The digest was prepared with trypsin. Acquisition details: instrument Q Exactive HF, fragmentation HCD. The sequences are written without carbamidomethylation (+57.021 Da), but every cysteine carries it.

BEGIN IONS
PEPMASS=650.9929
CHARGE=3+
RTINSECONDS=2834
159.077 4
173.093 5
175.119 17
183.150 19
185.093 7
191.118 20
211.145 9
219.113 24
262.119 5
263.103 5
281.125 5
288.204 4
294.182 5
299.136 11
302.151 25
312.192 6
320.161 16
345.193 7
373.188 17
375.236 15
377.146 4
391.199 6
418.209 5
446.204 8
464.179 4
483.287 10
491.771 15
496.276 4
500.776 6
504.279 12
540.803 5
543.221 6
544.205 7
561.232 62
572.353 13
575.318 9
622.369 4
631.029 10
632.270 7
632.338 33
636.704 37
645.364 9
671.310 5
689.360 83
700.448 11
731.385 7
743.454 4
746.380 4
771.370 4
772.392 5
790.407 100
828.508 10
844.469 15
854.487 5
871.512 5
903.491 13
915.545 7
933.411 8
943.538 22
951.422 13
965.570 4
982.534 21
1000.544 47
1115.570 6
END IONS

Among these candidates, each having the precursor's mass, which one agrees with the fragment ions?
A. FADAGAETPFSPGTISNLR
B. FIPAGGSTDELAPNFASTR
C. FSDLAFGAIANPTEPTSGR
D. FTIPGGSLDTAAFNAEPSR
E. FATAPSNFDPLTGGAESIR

The peptide is FATAPSNFDPLTGGAESIR (E). Matched b and y ions per candidate: 3 for A, 2 for B, 1 for C, 1 for D and 16 for E.

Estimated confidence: 0.99
Ions assigned: 790.407 (y(8)); 689.360 (y(7)); 561.232 (int. PSNFD); 1000.544 (y(10)); 632.338 (y(6)); 302.151 (b(3)-H2O); 219.113 (b(2)); 982.534 (y(10)-H2O); 191.118 (a(2)); 183.150 (int. PL-CO); 373.188 (b(4)-H2O); 175.119 (y(1)); 320.161 (b(3)); 491.771 (y(10)-H2O^2+); 375.236 (y(3)); 903.491 (y(9)); 951.422 (b(9)); 504.279 (y(4)); 299.136 (int. PSN); 211.145 (int. PL); 575.318 (y(5)); 933.411 (b(9)-H2O); 446.204 (int. PSNF); 185.093 (int. PS); 1115.570 (y(11)); 500.776 (y(10)^2+); 312.192 (int. PLT); 391.199 (b(4)); 281.125 (int. PSN-H2O); 173.093 (int. AT); 671.310 (b(7)-H2O); 263.103 (int. FD); 772.392 (y(8)-H2O); 262.119 (int. NF); 294.182 (int. PLT-H2O); 377.146 (int. NFD); 464.179 (int. SNFD); 288.204 (y(2)); 159.077 (int. TG)